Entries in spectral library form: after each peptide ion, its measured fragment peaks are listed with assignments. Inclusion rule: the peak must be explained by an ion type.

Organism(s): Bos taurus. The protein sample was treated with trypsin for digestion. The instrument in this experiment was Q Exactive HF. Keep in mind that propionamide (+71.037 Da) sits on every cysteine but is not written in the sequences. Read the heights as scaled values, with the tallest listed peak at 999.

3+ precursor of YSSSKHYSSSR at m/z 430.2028
951.463|15 [y8] 864.434|16 [y7] 736.337|230 [y6] 690.317|20 [b6] 672.312|24 [b6-H2O] 599.278|226 [y5] 563.268|408 [y10 2+] 554.759|45 [y10-NH3 2+] 554.263|40 [y10-H2O 2+] 519.752|215 [y9 2+]
510.742|25 [y9-H2O 2+] 476.237|67 [y8 2+] 436.215|179 [y4] 432.720|32 [y7 2+] 424.526|12 [precursor-NH3 3+] 375.846|12 [y10 3+] 368.672|160 [y6 2+] 359.667|16 [y6-H2O 2+] 349.181|49 [y3] 301.128|15 [int. HY]
262.154|17 [y2] 251.102|58 [b2] 233.093|23 [b2-H2O] 223.108|175 [a2] 216.135|73 [int. SK] 198.124|28 [int. SK-H2O] 175.119|39 [y1] 136.076|999 [imm Y] 110.072|92 [imm H]
Certainty: 99%